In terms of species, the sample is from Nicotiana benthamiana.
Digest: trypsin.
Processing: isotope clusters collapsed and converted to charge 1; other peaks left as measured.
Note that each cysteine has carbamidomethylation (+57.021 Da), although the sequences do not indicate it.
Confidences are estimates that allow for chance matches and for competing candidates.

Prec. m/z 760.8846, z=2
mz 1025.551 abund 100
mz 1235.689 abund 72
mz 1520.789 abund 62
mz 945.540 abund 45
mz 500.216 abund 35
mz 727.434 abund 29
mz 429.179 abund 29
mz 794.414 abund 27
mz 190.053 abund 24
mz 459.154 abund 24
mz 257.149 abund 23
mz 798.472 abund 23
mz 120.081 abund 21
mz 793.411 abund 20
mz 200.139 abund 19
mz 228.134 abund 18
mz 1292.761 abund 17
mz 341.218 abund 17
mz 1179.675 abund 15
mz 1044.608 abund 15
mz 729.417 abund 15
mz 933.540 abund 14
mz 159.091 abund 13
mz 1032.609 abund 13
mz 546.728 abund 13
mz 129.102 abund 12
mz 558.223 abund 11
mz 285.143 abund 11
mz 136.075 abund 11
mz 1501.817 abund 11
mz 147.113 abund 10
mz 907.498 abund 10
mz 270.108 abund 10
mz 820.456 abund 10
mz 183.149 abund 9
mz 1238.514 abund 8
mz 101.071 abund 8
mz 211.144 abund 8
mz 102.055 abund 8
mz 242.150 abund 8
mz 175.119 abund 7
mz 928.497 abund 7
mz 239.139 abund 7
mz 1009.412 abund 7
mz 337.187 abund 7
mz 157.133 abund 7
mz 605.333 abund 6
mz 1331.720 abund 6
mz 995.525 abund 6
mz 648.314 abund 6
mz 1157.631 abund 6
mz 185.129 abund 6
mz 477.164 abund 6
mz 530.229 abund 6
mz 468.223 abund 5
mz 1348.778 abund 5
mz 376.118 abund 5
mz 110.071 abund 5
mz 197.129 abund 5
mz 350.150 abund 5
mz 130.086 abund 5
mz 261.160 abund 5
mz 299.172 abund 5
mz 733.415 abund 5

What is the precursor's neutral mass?
1519.755 Da, from (m/z − 1.00728) × 2.

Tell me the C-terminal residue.
K (lysine).

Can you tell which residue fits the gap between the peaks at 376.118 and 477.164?
A gap of 101.046 fits threonine (T), residue mass 101.048.

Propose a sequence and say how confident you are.
[Acetyl]-M[Oxidation]EGTVFAPALEGIK
Confidence in the match: 0.99
Lower-ranked matches: none close

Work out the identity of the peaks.
945.540 -> y9 | 727.434 -> y7 | 190.053 -> b1 | 459.154 -> b4-H2O | 798.472 -> y8 | 120.081 -> imm F | 1044.608 -> y10 | 129.102 -> y1-H2O | 558.223 -> b5-H2O | 147.113 -> y1 | 102.055 -> imm E | 1331.720 -> y13 | 477.164 -> b4 | 376.118 -> b3 | 130.086 -> y1-NH3

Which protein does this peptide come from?
Pleckstrin homology domain-containing family A member 8-like (LOC104222984, A0A1U7W1Z1, Nicotiana sylvestris), residues 1 to 14; number of other genes with the same peptide: 1.

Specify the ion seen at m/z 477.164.
For m/z 477.164, the assignment is b4: the first 4 residues (MEGT), charge 1+.